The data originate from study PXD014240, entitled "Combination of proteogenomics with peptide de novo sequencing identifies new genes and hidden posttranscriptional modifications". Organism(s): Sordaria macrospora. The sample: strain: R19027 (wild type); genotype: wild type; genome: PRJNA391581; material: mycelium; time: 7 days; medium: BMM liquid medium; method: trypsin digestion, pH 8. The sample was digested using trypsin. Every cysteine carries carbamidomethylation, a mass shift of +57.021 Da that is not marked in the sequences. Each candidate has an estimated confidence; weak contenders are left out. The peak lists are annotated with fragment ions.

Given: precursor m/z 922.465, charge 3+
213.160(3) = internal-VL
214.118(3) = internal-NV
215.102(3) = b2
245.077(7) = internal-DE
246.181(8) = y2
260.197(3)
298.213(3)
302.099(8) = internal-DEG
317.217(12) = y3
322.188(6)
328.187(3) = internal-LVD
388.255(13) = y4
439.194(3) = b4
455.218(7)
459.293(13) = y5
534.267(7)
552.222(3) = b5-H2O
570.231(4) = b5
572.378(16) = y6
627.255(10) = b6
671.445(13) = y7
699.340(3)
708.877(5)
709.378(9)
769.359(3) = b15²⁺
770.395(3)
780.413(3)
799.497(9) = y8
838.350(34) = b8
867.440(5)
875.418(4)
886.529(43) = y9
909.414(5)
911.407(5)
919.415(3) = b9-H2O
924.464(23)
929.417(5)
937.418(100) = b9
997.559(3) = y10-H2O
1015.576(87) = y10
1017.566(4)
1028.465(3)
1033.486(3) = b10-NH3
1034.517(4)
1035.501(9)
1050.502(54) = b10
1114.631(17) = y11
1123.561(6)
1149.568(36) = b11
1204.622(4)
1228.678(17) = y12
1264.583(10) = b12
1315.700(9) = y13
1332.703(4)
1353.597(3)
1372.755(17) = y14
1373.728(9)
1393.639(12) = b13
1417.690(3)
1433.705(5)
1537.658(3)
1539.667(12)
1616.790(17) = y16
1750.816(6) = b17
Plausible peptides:
1. VDHSMGPNVLVDEGSNVESQVLAAAVK: 99%
Elemental formula: C117H193N33O42S
Monoisotopic mass: 2764.3702 Da
Bond coverage: 22 of 26
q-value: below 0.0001
Source protein: ACT domain-containing protein (SMACR_08524, A0A8S8ZFD9)
Residues: 242-268
Taxon: Sordaria macrospora
Observed mass: 2764.373 Da
Residues whose order the peaks leave open: V1-D2, H3-S4, P7-N8, V26-K27